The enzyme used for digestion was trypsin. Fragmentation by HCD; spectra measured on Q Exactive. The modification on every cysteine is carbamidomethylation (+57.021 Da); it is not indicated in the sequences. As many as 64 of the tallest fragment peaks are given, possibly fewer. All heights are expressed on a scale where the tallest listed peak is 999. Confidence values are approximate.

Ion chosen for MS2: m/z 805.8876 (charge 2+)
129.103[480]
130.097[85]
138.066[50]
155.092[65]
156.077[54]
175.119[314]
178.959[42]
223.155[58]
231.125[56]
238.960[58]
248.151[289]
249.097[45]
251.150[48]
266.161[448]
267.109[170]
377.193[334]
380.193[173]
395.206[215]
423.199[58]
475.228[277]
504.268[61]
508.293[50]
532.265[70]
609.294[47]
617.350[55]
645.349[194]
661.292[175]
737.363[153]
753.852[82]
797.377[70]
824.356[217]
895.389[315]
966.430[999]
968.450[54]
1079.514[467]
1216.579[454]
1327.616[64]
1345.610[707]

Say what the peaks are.
175.119 is y1, 223.155 is internal-HI-CO, 248.151 is b2-H2O, 249.097 is internal-EH-H2O, 251.150 is internal-HI, 266.161 is b2, 267.109 is internal-EH, 377.193 is b3-H2O, 380.193 is internal-EHI, 395.206 is b3, 475.228 is y4, 504.268 is a4, 508.293 is internal-KEHI, 532.265 is b4, 617.350 is a5, 645.349 is b5, 661.292 is y6, 737.363 is y13^2, 797.377 is precursor-NH3^2, 824.356 is y7, 895.389 is y8, 966.430 is y9, 1079.514 is y10, 1216.579 is y11, 1327.616 is y12-H2O, 1345.610 is y12

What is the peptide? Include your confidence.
{"HKEHIAAYGEGNER": "99%"}

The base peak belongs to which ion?
The peak at m/z 966.430 is the ion y9, which here means the last 9 residues (AAYGEGNER), charge 1+.